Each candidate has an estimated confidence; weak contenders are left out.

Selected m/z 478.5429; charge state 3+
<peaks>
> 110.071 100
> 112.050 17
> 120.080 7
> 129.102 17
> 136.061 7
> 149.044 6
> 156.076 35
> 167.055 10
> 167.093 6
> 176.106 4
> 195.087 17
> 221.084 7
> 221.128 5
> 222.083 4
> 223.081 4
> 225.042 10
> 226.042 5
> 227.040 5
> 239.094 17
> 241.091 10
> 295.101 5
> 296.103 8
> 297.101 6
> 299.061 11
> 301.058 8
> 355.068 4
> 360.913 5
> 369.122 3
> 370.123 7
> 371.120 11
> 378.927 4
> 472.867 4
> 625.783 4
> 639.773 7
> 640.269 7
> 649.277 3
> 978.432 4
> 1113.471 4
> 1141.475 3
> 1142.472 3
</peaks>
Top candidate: HGSSSGSSSRYGQH
Est. probability: 60%
Observed mass: 1432.607 Da
Peaks accounted for: 156.076 -> y1, 978.432 -> y9, 195.087 -> b2, 639.773 -> b13 2+, 640.269 -> y13-NH3 2+, 167.093 -> a2, 472.867 -> precursor-NH3 3+, 110.071 -> Imm-H

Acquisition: Taxon: Homo sapiens. Recorded for this sample: run type: fraction series; strain: MHCC97H; material: cells; health: hepatocellular carcinoma; method: Q Exactive, data-dependent LC-MS/MS. The data were collected using HCD fragmentation.